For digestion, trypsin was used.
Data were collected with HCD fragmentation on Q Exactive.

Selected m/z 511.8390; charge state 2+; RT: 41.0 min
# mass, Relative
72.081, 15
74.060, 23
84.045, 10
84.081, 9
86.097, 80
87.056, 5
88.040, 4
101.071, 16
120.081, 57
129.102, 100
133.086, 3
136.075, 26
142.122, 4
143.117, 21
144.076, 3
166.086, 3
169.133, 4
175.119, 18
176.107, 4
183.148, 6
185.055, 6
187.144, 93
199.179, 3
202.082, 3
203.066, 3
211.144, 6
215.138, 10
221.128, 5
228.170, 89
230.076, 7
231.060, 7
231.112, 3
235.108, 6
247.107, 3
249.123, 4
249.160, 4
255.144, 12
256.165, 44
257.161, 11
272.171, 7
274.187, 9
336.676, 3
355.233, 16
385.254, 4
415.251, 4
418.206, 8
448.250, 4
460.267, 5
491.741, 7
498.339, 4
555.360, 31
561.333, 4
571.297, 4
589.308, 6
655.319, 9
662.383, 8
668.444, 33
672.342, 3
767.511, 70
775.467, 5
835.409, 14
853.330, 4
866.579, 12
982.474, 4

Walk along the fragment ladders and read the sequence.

The 2+ precursor at m/z 511.8390 corresponds to a neutral mass of 1021.663 Da.

The y series goes from the C-terminus, and its starting value is water plus a proton (19.018):
y1 175.119: +156.101 = R
y2 272.171: +97.052 = P
y3 385.254: +113.083 = L/I
y4 498.339: +113.085 = L/I
y5 555.360: +57.021 = G
y6 668.444: +113.084 = L/I
y7 767.511: +99.067 = V
y8 866.579: +99.068 = V
Subtracting the last y ion from MH+: 156.09 = V with the terminal +57.02

From a start of one proton (1.007), the b ions read from the N-terminal end:
b2 256.165: +255.158 = perhaps R + V (order unknown)
b3 355.233: +99.068 = V

Match: [+57.0215]-VVVLGLLPR, calculated mass 1021.665 Da. Caveat: nothing in these steps tells L from I.

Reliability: 0.85
Peaks accounted for: y1 = 175.119, y2 = 272.171, y3 = 385.254, y4 = 498.339, y5 = 555.360, y6 = 668.444, y7 = 767.511, y8 = 866.579, b2 = 256.165, b3 = 355.233, y2-NH3 = 255.144, a1 = 129.102, a2 = 228.170, internal LP-CO = 183.148, internal LP = 211.144, imm(V) = 72.081, imm(L/I) = 86.097